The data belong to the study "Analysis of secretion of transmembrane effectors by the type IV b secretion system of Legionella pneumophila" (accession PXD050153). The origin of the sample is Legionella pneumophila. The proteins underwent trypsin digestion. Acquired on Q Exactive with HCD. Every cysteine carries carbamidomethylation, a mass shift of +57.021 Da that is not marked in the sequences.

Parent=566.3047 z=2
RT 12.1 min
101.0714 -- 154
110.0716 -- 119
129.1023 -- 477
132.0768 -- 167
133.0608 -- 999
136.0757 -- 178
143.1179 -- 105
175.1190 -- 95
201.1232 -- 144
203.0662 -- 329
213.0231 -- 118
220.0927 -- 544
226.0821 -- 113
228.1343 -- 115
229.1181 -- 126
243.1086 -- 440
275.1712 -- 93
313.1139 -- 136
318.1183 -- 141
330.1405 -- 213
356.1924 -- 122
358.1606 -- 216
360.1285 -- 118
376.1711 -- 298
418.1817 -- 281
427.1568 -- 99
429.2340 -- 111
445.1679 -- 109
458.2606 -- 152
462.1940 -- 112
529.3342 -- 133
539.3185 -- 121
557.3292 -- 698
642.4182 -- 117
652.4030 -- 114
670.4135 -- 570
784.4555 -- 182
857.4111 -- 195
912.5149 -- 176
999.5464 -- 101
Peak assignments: 133.0608 is y1 +N; 220.0927 is y2 +S; 462.1940 is y4 +NQ; 458.2606 is b4; 557.3292 is b5 +V; 670.4135 is b6 +I; 784.4555 is b7 +N; 912.5149 is b8 +Q; 999.5464 is b9 +S; 203.0662 is y2-NH3; 330.1405 is y3-H2O; 445.1679 is y4-NH3; 539.3185 is b5-H2O; 652.4030 is b6-H2O; 529.3342 is a5; 642.4182 is a6; 201.1232 is TV internal; 228.1343 is IN internal; 229.1181 is VE internal; 243.1086 is NQ internal; 356.1924 is INQ internal; 429.2340 is TVEV internal; 101.0714 is Imm-Q
Leading candidate: KTVEVINQSN
Assignment confidence: 99%
Molecular formula: C47H82N14O18
Theoretical neutral mass: 1130.5932 Da
Explained intensity: 67%
Precursor neutral mass: 1130.595 Da
Residues whose order the peaks leave open: K1-E4